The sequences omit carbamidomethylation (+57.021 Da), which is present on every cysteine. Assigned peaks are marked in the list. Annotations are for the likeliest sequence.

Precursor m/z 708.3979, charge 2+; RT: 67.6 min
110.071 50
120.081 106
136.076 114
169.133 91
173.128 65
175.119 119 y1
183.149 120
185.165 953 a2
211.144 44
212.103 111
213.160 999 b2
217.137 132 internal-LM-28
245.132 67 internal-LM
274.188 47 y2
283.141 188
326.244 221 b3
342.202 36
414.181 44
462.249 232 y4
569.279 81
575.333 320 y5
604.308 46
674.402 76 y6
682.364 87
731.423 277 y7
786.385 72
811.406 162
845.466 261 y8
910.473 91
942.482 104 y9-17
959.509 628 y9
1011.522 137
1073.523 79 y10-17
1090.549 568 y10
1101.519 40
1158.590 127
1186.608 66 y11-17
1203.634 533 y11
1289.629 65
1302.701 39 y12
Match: IVLMNNGVLGMVR
Match confidence: very strong, 99%
Formula: C61H110N18O16S2 | Bond coverage: 11 of 12 | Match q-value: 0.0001 | Species: Dehalobacter restrictus
Likely interfering peptide: VLEPLPNAMFTVELNNGHK, charge 3, m/z 708.37; its peaks: 342.202: b3; 569.279: y5; 682.364: y6; 811.406: y7; 910.473: y8; 1011.522: y9; 1158.590: y10; 1289.629: y11

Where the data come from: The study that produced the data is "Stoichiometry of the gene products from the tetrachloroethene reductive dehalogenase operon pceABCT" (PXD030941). Derived from Dehalobacter restrictus. Digestion protease: trypsin. Instrument used: Orbitrap Exploris 480. Fragmentation used: HCD.